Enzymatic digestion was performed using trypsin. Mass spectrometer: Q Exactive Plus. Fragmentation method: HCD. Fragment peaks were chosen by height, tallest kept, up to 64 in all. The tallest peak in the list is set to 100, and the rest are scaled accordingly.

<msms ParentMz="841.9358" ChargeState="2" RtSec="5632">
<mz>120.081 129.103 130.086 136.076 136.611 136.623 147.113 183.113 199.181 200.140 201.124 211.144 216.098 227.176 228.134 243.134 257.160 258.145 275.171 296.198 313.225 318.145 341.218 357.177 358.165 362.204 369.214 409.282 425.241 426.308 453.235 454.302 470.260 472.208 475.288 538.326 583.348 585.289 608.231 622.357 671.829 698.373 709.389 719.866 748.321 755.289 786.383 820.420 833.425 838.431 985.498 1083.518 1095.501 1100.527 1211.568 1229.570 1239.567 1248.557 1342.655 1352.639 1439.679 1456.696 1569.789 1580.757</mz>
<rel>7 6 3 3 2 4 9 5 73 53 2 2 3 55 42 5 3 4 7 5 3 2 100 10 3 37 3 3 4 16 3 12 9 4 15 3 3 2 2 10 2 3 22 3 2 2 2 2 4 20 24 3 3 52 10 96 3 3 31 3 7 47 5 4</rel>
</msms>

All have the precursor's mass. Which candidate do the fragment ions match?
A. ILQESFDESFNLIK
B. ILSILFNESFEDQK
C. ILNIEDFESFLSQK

C - ILNIEDFESFLSQK. Match counts for b and y ions: 4 for A, 5 for B and 19 for C.

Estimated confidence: 99%
Interpreted peaks:
b3	341.218
y10	1229.570
a2	199.181
b2	227.176
internal-LN-CO	200.140
y9	1100.527
y12	1456.696
internal-LN	228.134
y3	362.204
y11	1342.655
y8	985.498
y6	709.389
y7	838.431
a4	426.308
y4	475.288
b4	454.302
y5	622.357
y10-H2O	1211.568
internal-NIE	357.177
y1	147.113
internal-LNIE	470.260
y2	275.171
F immonium	120.081
y12-NH3	1439.679
y1-H2O	129.103
y13	1569.789
internal-IE	243.134
internal-LS-H2O	183.113
y2-NH3	258.145
parent-NH3(2+)	833.425
internal-NIED	472.208
b5	583.348
internal-SQ	216.098
a3	313.225
y1-NH3	130.086
y2-H2O	257.160
b6	698.373
y7-H2O	820.420
internal-LS	201.124
y11(2+)	671.829